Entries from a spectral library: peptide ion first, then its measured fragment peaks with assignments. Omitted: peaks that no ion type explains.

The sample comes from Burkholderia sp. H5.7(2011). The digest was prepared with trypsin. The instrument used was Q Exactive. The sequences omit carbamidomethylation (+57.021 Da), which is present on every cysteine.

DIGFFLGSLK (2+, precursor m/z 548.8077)
mass: 84.082 | height: 2 | assignment: immonium K-NH3
mass: 86.097 | height: 23 | assignment: immonium L/I
mass: 88.040 | height: 2 | assignment: a1+
mass: 120.081 | height: 11 | assignment: immonium F
mass: 129.102 | height: 4 | assignment: y1-H2O+
mass: 147.113 | height: 4 | assignment: y1+
mass: 201.124 | height: 100 | assignment: a2+
mass: 229.119 | height: 13 | assignment: b2+
mass: 260.197 | height: 1 | assignment: y2+
mass: 286.141 | height: 8 | assignment: b3+
mass: 347.228 | height: 4 | assignment: y3+
mass: 352.165 | height: 6 | assignment: int GFF
mass: 404.250 | height: 12 | assignment: y4+
mass: 405.211 | height: 1 | assignment: int FLGS
mass: 517.338 | height: 7 | assignment: y5+
mass: 664.403 | height: 14 | assignment: y6+
mass: 811.469 | height: 5 | assignment: y7+
mass: 850.477 | height: 1 | assignment: y8-H2O+
mass: 868.495 | height: 41 | assignment: y8+
Probability: 0.99

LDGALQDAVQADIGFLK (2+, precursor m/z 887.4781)
mass: 129.103 | height: 12 | assignment: y1-H2O+
mass: 130.087 | height: 7 | assignment: y1-NH3+
mass: 147.113 | height: 13 | assignment: y1+
mass: 157.133 | height: 8 | assignment: int AL-CO
mass: 173.056 | height: 4 | assignment: int DG
mass: 185.128 | height: 9 | assignment: int AL
mass: 201.123 | height: 9 | assignment: a2+
mass: 229.119 | height: 17 | assignment: b2+
mass: 242.151 | height: 30 | assignment: int LQ
mass: 244.093 | height: 67 | assignment: int QD
mass: 260.197 | height: 17 | assignment: y2+
mass: 286.140 | height: 66 | assignment: b3+
mass: 315.130 | height: 14 | assignment: int QDA
mass: 318.182 | height: 4 | assignment: int IGF
mass: 329.182 | height: 39 | assignment: a4+
mass: 339.166 | height: 18 | assignment: b4-H2O+
mass: 357.177 | height: 100 | assignment: b4+
mass: 407.266 | height: 10 | assignment: y3+
mass: 414.202 | height: 10 | assignment: int QDAV
mass: 442.268 | height: 23 | assignment: a5+
mass: 464.287 | height: 48 | assignment: y4+
mass: 470.263 | height: 17 | assignment: b5+
mass: 577.371 | height: 57 | assignment: y5+
mass: 598.317 | height: 12 | assignment: b6+
mass: 643.840 | height: 9 | assignment: y12-H2O++
mass: 692.398 | height: 28 | assignment: y6+
mass: 713.349 | height: 13 | assignment: b7+
mass: 763.436 | height: 42 | assignment: y7+
mass: 784.386 | height: 8 | assignment: b8+
mass: 873.477 | height: 8 | assignment: y8-H2O+
mass: 874.470 | height: 26 | assignment: y8-NH3+
mass: 883.447 | height: 7 | assignment: b9+
mass: 891.496 | height: 58 | assignment: y8+
mass: 990.563 | height: 53 | assignment: y9+
mass: 1061.601 | height: 53 | assignment: y10+
mass: 1176.630 | height: 88 | assignment: y11+
mass: 1286.681 | height: 10 | assignment: y12-H2O+
mass: 1287.666 | height: 41 | assignment: y12-NH3+
mass: 1304.686 | height: 52 | assignment: y12+
mass: 1417.774 | height: 28 | assignment: y13+
Probability: 0.99

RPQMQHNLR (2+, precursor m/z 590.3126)
mass: 84.045 | height: 3 | assignment: immonium Q-NH3
mass: 86.097 | height: 9 | assignment: immonium L/I
mass: 101.072 | height: 2 | assignment: immonium Q
mass: 110.072 | height: 9 | assignment: immonium H
mass: 112.087 | height: 8 | assignment: immonium R-NH3
mass: 157.109 | height: 19 | assignment: y1-H2O+
mass: 158.093 | height: 2 | assignment: y1-NH3+
mass: 175.119 | height: 29 | assignment: y1+
mass: 237.136 | height: 5 | assignment: b2-NH3+
mass: 288.203 | height: 3 | assignment: y2+
mass: 385.223 | height: 3 | assignment: y3-NH3+
mass: 389.693 | height: 8 | assignment: b6++
mass: 438.201 | height: 6 | assignment: b7-NH3++
mass: 446.717 | height: 19 | assignment: b7++
mass: 463.731 | height: 2 | assignment: y7++
mass: 494.744 | height: 3 | assignment: b8-NH3++
mass: 503.254 | height: 3 | assignment: b8++
mass: 512.263 | height: 12 | assignment: y8++
mass: 581.305 | height: 29 | assignment: parent-H2O++
mass: 581.801 | height: 100 | assignment: parent-NH3++
mass: 624.295 | height: 2 | assignment: b5-NH3+
mass: 641.323 | height: 5 | assignment: b5+
mass: 778.378 | height: 7 | assignment: b6+
mass: 798.399 | height: 5 | assignment: y6+
mass: 892.423 | height: 3 | assignment: b7+
mass: 926.453 | height: 3 | assignment: y7+
mass: 977.506 | height: 7 | assignment: a8+
mass: 1005.509 | height: 8 | assignment: b8+
mass: 1006.491 | height: 2 | assignment: y8-NH3+
mass: 1023.519 | height: 23 | assignment: y8+
Probability: 0.99

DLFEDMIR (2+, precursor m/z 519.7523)
mass: 86.097 | height: 25 | assignment: immonium L/I
mass: 88.040 | height: 4 | assignment: a1+
mass: 102.055 | height: 1 | assignment: immonium E
mass: 120.081 | height: 44 | assignment: immonium F
mass: 175.119 | height: 13 | assignment: y1+
mass: 201.124 | height: 100 | assignment: a2+
mass: 229.119 | height: 23 | assignment: b2+
mass: 249.124 | height: 10 | assignment: int FE-CO
mass: 271.176 | height: 2 | assignment: y2-NH3+
mass: 277.117 | height: 5 | assignment: int FE
mass: 288.204 | height: 5 | assignment: y2+
mass: 376.116 | height: 1 | assignment: int EDM
mass: 392.147 | height: 4 | assignment: int FED
mass: 419.243 | height: 15 | assignment: y3+
mass: 517.240 | height: 1 | assignment: y4-NH3+
mass: 534.271 | height: 34 | assignment: y4+
mass: 645.298 | height: 5 | assignment: y5-H2O+
mass: 646.293 | height: 1 | assignment: y5-NH3+
mass: 663.314 | height: 43 | assignment: y5+
mass: 793.359 | height: 1 | assignment: y6-NH3+
mass: 810.383 | height: 66 | assignment: y6+
Probability: 0.99